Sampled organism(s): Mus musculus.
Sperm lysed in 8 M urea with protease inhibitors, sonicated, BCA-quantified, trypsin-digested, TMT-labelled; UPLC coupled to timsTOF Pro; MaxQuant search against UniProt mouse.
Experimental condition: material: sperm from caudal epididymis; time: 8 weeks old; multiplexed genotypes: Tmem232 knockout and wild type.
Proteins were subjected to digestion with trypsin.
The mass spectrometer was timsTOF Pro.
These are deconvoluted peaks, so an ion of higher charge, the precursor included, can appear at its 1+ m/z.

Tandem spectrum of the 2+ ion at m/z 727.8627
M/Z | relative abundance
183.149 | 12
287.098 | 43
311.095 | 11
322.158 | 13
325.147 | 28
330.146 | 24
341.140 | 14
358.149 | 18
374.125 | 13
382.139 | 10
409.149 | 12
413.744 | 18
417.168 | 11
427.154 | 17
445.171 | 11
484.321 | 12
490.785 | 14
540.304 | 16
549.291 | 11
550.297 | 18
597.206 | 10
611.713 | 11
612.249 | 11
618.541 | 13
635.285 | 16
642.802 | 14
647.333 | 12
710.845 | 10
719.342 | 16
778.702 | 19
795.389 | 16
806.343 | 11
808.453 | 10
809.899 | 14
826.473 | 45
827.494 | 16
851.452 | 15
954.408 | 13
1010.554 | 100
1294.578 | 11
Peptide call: GDNASPSPSGTPLVR - high, 90%
Calculated monoisotopic mass: 1453.7161 Da; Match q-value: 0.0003; Observed mass: 1453.711 Da
Labelled peaks: 287.098 is b3+; 413.744 is y8++; 417.168 is a5+; 427.154 is b5-H2O+; 445.171 is b5+; 484.321 is y4+; 549.291 is y11++; 719.342 is precursor-NH3++; 808.453 is y8-H2O+; 826.473 is y8+; 1010.554 is y10+